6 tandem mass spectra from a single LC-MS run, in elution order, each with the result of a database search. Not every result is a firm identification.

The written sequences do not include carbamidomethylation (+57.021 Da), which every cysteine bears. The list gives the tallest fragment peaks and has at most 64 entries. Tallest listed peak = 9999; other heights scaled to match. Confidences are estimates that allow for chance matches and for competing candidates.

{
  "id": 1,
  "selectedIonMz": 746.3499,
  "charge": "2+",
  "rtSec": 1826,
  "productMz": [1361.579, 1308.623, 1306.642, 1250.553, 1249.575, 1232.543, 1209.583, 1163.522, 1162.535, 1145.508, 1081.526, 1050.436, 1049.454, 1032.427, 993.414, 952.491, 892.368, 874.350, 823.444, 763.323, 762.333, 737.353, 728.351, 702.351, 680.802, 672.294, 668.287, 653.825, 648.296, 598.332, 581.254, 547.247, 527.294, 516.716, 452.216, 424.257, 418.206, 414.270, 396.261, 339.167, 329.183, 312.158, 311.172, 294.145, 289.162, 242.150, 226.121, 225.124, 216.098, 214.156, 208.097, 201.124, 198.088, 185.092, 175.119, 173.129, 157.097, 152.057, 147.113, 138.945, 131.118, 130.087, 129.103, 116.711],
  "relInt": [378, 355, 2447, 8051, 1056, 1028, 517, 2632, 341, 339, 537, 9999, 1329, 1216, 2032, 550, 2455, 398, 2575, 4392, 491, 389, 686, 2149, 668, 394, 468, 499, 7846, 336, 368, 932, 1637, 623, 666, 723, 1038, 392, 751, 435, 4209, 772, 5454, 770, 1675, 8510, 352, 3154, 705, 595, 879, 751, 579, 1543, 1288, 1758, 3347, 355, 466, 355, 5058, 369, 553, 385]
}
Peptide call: no peptide assigned

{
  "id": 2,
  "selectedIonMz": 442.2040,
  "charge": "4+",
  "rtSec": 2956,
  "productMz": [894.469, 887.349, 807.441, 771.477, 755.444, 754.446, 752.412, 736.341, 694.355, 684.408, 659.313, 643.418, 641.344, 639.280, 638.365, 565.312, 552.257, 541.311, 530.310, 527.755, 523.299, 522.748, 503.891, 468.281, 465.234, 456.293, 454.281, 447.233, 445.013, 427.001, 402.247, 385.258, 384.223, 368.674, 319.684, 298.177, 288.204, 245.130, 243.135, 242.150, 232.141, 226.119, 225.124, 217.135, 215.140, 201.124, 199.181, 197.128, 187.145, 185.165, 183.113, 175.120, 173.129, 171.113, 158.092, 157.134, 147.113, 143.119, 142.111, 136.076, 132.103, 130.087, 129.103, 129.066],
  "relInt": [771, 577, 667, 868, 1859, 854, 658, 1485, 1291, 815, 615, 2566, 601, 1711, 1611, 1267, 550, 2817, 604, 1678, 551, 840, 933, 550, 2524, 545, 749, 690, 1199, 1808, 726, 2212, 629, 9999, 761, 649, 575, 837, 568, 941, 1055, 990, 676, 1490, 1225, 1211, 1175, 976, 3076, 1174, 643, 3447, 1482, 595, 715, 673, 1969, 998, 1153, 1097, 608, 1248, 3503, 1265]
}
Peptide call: no peptide assigned

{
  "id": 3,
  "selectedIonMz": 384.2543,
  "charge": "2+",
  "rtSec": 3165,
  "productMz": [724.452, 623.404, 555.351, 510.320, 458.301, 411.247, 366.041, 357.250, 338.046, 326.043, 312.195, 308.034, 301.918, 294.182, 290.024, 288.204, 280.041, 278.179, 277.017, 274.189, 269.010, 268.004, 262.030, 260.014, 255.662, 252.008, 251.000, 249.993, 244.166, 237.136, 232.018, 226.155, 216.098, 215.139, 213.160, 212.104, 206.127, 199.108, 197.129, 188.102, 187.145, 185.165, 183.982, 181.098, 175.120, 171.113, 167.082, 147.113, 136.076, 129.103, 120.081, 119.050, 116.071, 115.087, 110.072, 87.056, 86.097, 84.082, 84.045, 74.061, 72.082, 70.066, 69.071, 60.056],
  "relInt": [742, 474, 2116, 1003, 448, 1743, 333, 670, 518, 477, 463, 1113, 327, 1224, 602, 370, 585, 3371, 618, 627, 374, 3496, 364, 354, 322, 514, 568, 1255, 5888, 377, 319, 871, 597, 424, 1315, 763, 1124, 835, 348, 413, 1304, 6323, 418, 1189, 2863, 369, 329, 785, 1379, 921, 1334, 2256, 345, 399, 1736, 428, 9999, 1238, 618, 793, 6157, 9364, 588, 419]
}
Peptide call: VLPTIPK
Match confidence: 80%
Matched peaks:
- 70.066: P immonium
- 72.082: V immonium
- 74.061: T immonium
- 84.082: K-NH3 immonium
- 86.097: L/I immonium
- 129.103: y1-H2O
- 147.113: y1
- 171.113: internal PT-CO
- 181.098: internal PT-H2O
- 185.165: a2
- 187.145: internal TI-CO
- 197.129: internal TI-H2O
- 199.108: internal PT
- 213.160: b2
- 215.139: internal TI
- 226.155: y2-H2O
- 244.166: y2
- 278.179: y5^2+
- 294.182: internal LPT-H2O
- 312.195: internal LPT
- 357.250: y3
- 458.301: y4
- 555.351: y5

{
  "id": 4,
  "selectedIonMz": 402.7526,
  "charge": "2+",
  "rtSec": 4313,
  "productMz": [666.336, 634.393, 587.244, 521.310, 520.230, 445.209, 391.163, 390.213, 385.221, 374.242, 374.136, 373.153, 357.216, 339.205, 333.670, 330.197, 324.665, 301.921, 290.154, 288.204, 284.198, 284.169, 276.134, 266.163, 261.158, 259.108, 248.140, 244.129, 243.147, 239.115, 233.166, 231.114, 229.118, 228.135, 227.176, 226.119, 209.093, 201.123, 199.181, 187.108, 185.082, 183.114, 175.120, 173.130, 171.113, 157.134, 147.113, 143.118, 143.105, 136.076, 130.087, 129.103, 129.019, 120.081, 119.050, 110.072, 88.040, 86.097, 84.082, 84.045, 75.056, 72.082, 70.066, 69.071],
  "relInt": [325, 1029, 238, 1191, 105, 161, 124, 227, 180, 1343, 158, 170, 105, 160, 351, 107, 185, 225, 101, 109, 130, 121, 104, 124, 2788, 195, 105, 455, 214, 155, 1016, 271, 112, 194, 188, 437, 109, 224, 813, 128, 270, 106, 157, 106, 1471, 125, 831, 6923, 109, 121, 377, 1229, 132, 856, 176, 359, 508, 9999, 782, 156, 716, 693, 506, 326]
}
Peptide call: GILFLNK
Match confidence: 75%
Matched peaks:
- 84.082: K-NH3 immonium
- 86.097: L/I immonium
- 120.081: F immonium
- 129.103: y1-H2O
- 130.087: y1-NH3
- 143.118: a2
- 147.113: y1
- 171.113: b2
- 199.181: internal IL-CO
- 227.176: internal IL
- 228.135: internal LN
- 243.147: y2-H2O
- 244.129: y2-NH3
- 261.158: y2
- 284.198: b3
- 357.216: y3-NH3
- 374.242: y3
- 521.310: y4
- 634.393: y5

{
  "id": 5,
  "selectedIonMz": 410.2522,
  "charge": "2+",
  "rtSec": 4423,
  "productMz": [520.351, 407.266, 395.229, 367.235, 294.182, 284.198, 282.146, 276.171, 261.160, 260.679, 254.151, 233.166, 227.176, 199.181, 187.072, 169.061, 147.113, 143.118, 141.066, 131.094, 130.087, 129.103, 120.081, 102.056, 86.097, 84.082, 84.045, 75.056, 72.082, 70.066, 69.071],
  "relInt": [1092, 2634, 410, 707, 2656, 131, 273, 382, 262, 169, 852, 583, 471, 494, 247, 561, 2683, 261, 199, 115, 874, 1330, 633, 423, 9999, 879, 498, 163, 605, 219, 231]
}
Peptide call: EGIILFK
Match confidence: 90%
Matched peaks:
- 84.045: E-H2O immonium
- 84.082: K-NH3 immonium
- 86.097: L/I immonium
- 102.056: a1
- 120.081: F immonium
- 129.103: y1-H2O
- 130.087: y1-NH3
- 147.113: y1
- 169.061: b2-H2O
- 187.072: b2
- 199.181: internal II-CO
- 227.176: internal II
- 233.166: internal LF-CO
- 260.679: y4^2+
- 261.160: internal LF
- 276.171: y2-H2O
- 282.146: b3-H2O
- 284.198: internal GII
- 294.182: y2
- 395.229: b4-H2O
- 407.266: y3
- 520.351: y4

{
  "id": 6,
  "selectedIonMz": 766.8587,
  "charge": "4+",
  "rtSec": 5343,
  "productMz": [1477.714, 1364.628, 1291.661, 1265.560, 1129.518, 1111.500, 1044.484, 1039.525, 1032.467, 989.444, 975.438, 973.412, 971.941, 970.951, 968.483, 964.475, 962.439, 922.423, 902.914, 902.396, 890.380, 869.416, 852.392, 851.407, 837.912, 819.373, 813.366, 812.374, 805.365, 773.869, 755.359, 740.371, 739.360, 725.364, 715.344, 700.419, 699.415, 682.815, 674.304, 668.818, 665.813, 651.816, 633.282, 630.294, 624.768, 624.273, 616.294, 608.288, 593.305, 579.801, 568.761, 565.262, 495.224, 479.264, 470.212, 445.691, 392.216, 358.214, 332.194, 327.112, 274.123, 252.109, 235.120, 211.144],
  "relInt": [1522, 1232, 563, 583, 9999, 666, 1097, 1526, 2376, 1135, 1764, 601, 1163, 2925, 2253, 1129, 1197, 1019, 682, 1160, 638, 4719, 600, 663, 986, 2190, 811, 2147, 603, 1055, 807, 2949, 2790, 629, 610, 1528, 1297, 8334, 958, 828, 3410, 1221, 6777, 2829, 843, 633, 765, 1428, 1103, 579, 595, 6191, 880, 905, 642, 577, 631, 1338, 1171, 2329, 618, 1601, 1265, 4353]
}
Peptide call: no peptide assigned

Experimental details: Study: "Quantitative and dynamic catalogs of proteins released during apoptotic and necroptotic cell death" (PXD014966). The biological source of the sample is Homo sapiens. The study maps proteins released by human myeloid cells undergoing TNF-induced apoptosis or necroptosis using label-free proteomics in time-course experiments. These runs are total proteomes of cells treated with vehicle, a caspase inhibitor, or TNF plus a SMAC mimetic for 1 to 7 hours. Sample details: time: 7 h; method: label-free. The digest was prepared with trypsin. Which fragmentation method? HCD.